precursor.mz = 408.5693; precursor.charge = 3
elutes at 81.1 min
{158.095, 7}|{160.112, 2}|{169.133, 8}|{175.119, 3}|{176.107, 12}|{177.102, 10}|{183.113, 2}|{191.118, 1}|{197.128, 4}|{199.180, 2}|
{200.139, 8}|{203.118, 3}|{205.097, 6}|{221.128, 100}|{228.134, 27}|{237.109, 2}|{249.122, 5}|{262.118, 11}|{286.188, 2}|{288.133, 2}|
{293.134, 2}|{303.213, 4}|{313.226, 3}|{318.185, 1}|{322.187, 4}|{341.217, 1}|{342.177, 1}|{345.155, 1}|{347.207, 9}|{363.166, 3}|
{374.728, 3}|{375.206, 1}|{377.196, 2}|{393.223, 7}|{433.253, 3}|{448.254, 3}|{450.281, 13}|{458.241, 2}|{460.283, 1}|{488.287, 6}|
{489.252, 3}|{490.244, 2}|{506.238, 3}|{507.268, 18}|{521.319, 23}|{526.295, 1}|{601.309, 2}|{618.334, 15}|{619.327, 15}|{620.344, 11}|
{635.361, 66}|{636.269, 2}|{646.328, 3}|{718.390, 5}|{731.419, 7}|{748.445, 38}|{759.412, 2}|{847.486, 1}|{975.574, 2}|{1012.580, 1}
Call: no peptide assigned
Precursor neutral mass: 1222.686 Da

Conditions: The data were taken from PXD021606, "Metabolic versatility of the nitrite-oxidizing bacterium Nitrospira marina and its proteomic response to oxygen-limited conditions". This one is from Nitrospira marina Nb-295. The sample: strain: Nb-295; material: cells. Enzyme: trypsin. The mass spectrometer used for acquisition was Q Exactive.